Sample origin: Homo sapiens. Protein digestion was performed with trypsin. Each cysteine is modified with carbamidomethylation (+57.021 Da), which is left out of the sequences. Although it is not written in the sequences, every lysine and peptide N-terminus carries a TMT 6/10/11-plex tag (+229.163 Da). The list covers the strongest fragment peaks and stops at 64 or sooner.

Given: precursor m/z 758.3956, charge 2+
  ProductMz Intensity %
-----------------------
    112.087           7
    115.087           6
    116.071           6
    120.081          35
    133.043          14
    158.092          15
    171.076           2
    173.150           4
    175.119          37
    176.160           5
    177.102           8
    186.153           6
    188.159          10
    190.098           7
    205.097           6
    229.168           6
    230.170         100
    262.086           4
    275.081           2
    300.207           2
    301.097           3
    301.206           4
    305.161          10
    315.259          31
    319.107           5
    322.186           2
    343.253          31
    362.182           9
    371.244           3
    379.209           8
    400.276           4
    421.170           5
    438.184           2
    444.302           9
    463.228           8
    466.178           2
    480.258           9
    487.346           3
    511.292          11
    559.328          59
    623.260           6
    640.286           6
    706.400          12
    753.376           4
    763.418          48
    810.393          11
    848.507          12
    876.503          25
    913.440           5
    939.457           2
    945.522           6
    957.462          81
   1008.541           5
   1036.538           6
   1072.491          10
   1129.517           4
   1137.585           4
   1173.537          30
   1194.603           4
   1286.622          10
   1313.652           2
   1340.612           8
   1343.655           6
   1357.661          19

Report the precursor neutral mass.
M = (m/z − 1.00728) × 2 = 1514.777 Da.

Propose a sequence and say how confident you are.
LTDFGLCTGFR
Conf.: high, 99%

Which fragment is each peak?
ion	m/z
immonium R-NH3	112.09
immonium F	120.08
immonium C(cam)	133.04
y1-NH3	158.09
y1	175.12
int(FG-CO)	177.10
int(FG)	205.10
cleaved tag	230.17
int(CT)	262.09
int(CTG-H2O)	301.10
y2-NH3	305.16
a1	315.26
int(CTG)	319.11
y2	322.19
b1	343.25
y3-NH3	362.18
y3	379.21
int(TDFG)	421.17
b2	444.30
y4-NH3	463.23
int(CTGF)	466.18
y4	480.26
b3	559.33
y5-NH3	623.26
y5	640.29
b4	706.40
y6	753.38
b5	763.42
y7	810.39
a6	848.51
b6	876.50
y8-H2O	939.46
y8	957.46
a7	1008.54
b7	1036.54
y9	1072.49
b8	1137.59
y10	1173.54
b9	1194.60

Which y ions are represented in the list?
y1, y2, y3, y4, y5, y6, y7, y8, y9 and y10.

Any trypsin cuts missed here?
No missed cleavages.

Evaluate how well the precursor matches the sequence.
Theory gives m/z 758.3950; the error is then +0.8 ppm.